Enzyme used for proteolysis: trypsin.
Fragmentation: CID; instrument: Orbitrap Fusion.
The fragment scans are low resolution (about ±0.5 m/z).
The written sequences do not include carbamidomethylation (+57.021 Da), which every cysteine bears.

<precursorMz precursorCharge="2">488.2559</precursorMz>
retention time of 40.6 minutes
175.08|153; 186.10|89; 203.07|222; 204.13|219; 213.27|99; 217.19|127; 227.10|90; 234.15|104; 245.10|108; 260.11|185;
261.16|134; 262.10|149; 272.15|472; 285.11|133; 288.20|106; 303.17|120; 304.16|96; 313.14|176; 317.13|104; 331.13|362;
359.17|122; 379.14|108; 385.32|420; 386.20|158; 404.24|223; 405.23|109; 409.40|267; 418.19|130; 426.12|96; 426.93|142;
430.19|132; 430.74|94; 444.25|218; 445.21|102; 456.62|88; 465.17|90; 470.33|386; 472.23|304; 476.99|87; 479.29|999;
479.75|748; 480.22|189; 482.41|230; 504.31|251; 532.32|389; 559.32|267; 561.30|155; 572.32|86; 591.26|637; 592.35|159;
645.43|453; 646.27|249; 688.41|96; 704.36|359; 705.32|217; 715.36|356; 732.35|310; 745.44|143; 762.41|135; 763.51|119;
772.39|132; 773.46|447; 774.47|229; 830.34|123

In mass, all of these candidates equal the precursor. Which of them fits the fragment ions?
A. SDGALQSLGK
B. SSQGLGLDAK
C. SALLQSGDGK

A. b and y ions that find a matching peak: 14 for A, 3 for B and 8 for C.

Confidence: 99%
Interpreted peaks: 175.08 (a2), 186.10 (y2-H2O), 203.07 (b2), 204.13 (y2), 260.11 (b3), 303.17 (a4), 313.14 (b4-H2O), 317.13 (y3), 331.13 (b4), 404.24 (y4), 444.25 (b5), 479.29 (p-H2O++), 532.32 (y5), 572.32 (b6), 645.43 (y6), 646.27 (y6 M+1), 772.39 (b8), 773.46 (y8), 774.47 (y8 M+1)